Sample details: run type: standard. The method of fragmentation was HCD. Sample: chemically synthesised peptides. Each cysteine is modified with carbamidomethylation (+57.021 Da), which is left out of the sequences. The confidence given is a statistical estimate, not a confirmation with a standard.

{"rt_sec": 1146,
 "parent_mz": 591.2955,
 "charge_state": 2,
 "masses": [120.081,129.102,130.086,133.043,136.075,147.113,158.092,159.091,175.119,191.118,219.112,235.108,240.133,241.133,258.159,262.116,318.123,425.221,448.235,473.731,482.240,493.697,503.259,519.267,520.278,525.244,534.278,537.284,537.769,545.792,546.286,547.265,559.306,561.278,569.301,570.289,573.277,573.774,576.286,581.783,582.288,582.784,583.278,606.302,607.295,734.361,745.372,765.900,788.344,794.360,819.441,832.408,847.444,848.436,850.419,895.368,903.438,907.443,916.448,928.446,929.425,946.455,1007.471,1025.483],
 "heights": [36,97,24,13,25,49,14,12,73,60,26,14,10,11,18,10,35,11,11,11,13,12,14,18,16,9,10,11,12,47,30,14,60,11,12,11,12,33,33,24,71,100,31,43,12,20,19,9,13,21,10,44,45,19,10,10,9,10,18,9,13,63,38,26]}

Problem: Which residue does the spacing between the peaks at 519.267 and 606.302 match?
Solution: gap=87.035; residue=serine (S); residue mass=87.032

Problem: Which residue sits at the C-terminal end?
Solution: Arginine, written R.

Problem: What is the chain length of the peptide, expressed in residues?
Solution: Length: 10 residues.

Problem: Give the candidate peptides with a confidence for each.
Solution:
* AFNSRSALCR (confidence 99%)

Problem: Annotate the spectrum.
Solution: 120.08 immonium F; 133.04 immonium C(cam); 158.09 y1-NH3; 175.12 y1; 191.12 a2; 219.11 b2; 318.12 y2-NH3; 425.22 y7++; 448.24 y3; 473.73 y8-NH3++; 482.24 y8++; 519.27 y4; 547.27 y9-NH3++; 576.29 b5; 582.29 precursor-H2O++; 582.78 precursor-NH3++; 606.30 y5; 734.36 b7; 745.37 y6-NH3; 819.44 a8; 832.41 y7-NH3; 847.44 b8; 946.46 y8-NH3; 1007.47 b9

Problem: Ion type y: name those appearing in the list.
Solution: y1, y3, y4, y5, y7 and y8.

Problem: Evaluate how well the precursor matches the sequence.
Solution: The error is -0.6 ppm, given a calculated m/z of 591.2958.

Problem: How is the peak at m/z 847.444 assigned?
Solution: For m/z 847.444, the assignment is b8: the first 8 residues (AFNSRSAL), charge 1+.

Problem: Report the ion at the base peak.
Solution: m/z 582.784 is due to precursor-NH3++, that is, the whole peptide after loss of ammonia.